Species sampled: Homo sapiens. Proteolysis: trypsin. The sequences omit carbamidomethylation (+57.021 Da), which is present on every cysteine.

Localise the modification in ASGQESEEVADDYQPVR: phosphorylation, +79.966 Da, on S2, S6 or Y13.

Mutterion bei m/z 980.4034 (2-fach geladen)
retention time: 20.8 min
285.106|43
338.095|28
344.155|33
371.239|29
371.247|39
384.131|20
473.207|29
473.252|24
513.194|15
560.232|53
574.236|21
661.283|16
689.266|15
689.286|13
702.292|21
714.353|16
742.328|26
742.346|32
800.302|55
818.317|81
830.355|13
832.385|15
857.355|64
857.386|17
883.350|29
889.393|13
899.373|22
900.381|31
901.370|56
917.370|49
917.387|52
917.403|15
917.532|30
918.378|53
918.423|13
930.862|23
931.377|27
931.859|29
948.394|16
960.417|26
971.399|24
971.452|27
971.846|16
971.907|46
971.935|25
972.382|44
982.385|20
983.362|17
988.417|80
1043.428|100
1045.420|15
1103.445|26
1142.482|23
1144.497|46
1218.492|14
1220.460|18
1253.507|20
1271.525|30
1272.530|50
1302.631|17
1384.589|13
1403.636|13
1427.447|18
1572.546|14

The evidence from b8 at 818.317, b10 at 988.417 and y8 at 1043.428 fits Y13 and not S6. Evidence: b8 at 818.317, b10 at 988.417 and y8 at 1043.428. Fits Y13. Does not fit S2. The modification sits at Y13, so the peptide is ASGQESEEVADDY(ph)QPVR.

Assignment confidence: 0.99
Identified fragments: b4 (344.155) | y3 (371.239) | b5 (473.207) | b6 (560.232) | a7 (661.283) | b7 (689.266) | y5 (742.328) | b8-H2O (800.302) | b8 (818.317) | y6 (857.355) | a9 (889.393) | b9-H2O (899.373) | y15++ (901.370) | b9 (917.387) | precursor-H2O++ (971.399) | precursor-NH3++ (971.907) | y7 (972.382) | b10 (988.417) | y8 (1043.428) | b11 (1103.445) | y9 (1142.482) | b12 (1218.492) | y10-H2O (1253.507) | y10 (1271.525) | b14-NH3 (1572.546)